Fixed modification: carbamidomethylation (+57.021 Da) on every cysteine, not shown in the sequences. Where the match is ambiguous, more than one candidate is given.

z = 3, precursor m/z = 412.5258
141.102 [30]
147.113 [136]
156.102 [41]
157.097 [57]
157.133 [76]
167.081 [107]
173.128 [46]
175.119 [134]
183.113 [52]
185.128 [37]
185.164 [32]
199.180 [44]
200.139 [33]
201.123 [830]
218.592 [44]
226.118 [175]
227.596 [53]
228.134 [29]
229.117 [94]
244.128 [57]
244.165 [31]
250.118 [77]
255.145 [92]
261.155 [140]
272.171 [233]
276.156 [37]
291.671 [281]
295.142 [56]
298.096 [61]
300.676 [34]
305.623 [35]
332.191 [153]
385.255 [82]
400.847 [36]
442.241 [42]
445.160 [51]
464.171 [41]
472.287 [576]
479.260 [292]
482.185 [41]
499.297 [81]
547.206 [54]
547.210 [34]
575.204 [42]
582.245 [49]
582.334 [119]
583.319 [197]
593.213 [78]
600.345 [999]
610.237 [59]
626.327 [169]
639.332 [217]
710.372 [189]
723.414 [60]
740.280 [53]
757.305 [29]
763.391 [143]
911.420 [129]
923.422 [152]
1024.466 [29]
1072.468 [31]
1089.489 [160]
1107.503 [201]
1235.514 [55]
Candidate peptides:
1) [Delta:H(2)C(2)]-QGTCHFFANK [75%]
Measured neutral mass: 1234.556 Da
Annotated peaks:
141.102 [30] none
147.113 [136] y(1)
156.102 [41] none
157.097 [57] none
157.133 [76] none
167.081 [107] none
173.128 [46] none
175.119 [134] none
183.113 [52] none
185.128 [37] none
185.164 [32] none
199.180 [44] none
200.139 [33] none
201.123 [830] none
218.592 [44] none
226.118 [175] none
227.596 [53] none
228.134 [29] none
229.117 [94] none
244.128 [57] y(2)-NH3
244.165 [31] none
250.118 [77] none
255.145 [92] none
261.155 [140] y(2)
272.171 [233] none
276.156 [37] none
291.671 [281] none
295.142 [56] b(3)-H2O
298.096 [61] none
300.676 [34] none
305.623 [35] b(5)^2
332.191 [153] y(3)
385.255 [82] none
400.847 [36] none
442.241 [42] none
445.160 [51] int. CHF
464.171 [41] none
472.287 [576] none
479.260 [292] y(4)
482.185 [41] none
499.297 [81] none
547.206 [54] none
547.210 [34] none
575.204 [42] none
582.245 [49] a(5)
582.334 [119] none
583.319 [197] none
593.213 [78] b(5)-NH3
600.345 [999] none
610.237 [59] b(5)
626.327 [169] y(5)
639.332 [217] none
710.372 [189] none
723.414 [60] none
740.280 [53] b(6)-NH3
757.305 [29] b(6)
763.391 [143] y(6)
911.420 [129] none
923.422 [152] y(7)
1024.466 [29] y(8)
1072.468 [31] none
1089.489 [160] none
1107.503 [201] none
1235.514 [55] none

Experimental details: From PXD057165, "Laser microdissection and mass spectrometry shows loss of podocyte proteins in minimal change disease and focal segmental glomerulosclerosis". The sample was taken from Homo sapiens. Sample details: material: kidney glomeruli (laser-microdissected, FFPE biopsy); clinical group: membranous nephropathy. The digest was prepared with trypsin. Source instrument: Q Exactive.